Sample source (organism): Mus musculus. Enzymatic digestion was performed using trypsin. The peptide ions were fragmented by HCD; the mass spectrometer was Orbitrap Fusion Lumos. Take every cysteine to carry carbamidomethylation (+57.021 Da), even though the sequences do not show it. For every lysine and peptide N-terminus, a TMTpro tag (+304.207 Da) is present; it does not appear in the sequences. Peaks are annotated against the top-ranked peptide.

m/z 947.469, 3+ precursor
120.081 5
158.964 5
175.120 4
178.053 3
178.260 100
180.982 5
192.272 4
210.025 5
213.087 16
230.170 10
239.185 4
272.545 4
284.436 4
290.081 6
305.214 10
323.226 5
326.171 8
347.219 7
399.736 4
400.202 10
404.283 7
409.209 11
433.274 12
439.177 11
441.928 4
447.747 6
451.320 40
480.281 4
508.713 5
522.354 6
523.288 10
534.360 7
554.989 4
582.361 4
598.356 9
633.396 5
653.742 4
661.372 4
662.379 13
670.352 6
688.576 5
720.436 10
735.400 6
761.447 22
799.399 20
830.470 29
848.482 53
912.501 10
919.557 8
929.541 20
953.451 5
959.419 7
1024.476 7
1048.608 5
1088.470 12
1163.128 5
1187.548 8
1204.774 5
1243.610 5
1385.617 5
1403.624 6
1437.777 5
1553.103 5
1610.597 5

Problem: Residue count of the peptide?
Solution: 18 residues in total.

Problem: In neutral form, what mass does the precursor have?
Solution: Taking the proton mass 1.00728 off the m/z and then multiplying by 3 gives 2839.385 Da.

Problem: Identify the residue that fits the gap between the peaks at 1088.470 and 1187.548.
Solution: The spacing comes out at 99.078. That corresponds to valine (V), residue mass 99.068.

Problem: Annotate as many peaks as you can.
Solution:
- y1, 451.32
- y2, 598.36
- y4, 912.50
- y9, 1437.78
- b2, 523.29
- b3, 670.35
- b4, 799.40
- b5, 959.42
- b6, 1088.47
- b7, 1187.55
- b9, 1403.62
- y2-CH4SO, 534.36
- y3-CH4SO, 720.44
- y6-CH4SO, 1048.61
- b4-CH4SO, 735.40
- b6-CH4SO, 1024.48
- b9-H2O, 1385.62
- PDI internal, 326.17
- imm. F, 120.08
- cleaved tag, 305.21

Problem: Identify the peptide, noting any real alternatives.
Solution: AM(+15.99)FECEVSEPDITVQWM(+15.99)K [very high, 99%]